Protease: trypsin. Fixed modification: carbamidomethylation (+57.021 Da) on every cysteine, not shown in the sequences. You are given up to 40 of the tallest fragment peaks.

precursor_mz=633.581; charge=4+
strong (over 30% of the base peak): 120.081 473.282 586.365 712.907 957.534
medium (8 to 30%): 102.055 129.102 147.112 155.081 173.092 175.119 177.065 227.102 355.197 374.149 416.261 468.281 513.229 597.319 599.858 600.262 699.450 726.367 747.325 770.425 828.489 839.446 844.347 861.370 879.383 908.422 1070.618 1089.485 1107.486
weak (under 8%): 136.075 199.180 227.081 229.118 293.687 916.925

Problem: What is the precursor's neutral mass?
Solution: 2530.295 Da; that is (m/z − 1.00728) times 4.

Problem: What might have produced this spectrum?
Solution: EASKDSFNLDPEKLEEILGQIR
Posterior probability: 99%

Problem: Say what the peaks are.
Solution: a1 at 102.06; immonium F at 120.08; a2 at 173.09; y1 at 175.12; int(PE) at 227.10; int(LD) at 229.12; y5^2+ at 293.69; int(PEK) at 355.20; y3 at 416.26; int(PEKL) at 468.28; y4 at 473.28; b5-H2O at 513.23; y5 at 586.37; int(PEKLE) at 597.32; y10^2+ at 599.86; b6-H2O at 600.26; y6 at 699.45; y12^2+ at 712.91; int(PEKLEE) at 726.37; b7-H2O at 747.33; y13^2+ at 770.43; y7 at 828.49; b8-H2O at 861.37; b8 at 879.38; b16-NH3^2+ at 908.42; b16^2+ at 916.93; y8 at 957.53; y9 at 1070.62; b10-H2O at 1089.49; b10 at 1107.49

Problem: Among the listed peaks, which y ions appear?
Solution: y1, y3, y4, y5, y6, y7, y8, y9, y10, y12 and y13.

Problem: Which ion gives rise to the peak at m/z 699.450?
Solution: Assignment for m/z 699.450: y6, i.e. the last 6 residues (ILGQIR), charge 1+.